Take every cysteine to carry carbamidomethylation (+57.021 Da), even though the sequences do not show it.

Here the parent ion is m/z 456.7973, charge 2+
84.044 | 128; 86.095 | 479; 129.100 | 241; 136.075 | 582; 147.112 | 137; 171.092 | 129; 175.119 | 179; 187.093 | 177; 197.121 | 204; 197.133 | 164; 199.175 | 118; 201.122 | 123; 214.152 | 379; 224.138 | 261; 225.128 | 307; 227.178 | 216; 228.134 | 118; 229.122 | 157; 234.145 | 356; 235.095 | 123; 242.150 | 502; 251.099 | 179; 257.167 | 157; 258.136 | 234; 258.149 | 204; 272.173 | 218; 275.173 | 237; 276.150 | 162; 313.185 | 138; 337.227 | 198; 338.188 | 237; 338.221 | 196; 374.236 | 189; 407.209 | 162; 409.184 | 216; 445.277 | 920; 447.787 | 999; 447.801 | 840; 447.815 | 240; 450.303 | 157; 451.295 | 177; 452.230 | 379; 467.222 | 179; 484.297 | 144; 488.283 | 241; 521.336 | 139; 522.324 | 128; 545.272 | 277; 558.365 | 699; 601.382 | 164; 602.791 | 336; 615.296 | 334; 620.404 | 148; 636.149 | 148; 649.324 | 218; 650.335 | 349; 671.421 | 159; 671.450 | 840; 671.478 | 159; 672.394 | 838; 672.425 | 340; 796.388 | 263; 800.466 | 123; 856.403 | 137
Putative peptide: QILLAVQK
Reliability: 99%
Runners-up: nothing close
Matched intensity: 40%
Protein match: Chromatin remodeling regulator CECR2 (CECR2, Q9BXF3)
Residues: 339-346
Precursor neutral mass: 911.580 Da
Residues whose order the peaks leave open: Q1-I2
Fragment matches: 447.79 prec-H2O^2, 445.28 y(4), 671.45 y(6), 558.37 y(5), 242.15 b(2), 86.10 imm(L/I), 214.15 a(2), 225.13 b(2)-NH3, 224.14 b(2)-H2O, 275.17 y(2), 258.15 y(2)-NH3, 337.23 b(3)-H2O, 374.24 y(3), 451.30 b(4)-NH3, 450.30 b(4)-H2O, 620.40 b(6)-H2O, 521.34 b(5)-H2O, 147.11 y(1), 84.04 imm(Q-NH3), 522.32 b(5)-NH3

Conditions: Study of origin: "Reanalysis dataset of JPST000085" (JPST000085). The sample is from Homo sapiens. Recorded for this sample: strain: 585A1 induced pluripotent stem cell line; material: cells. Digestion of the proteins employed trypsin. Measurements were performed with TripleTOF 5600 as the instrument.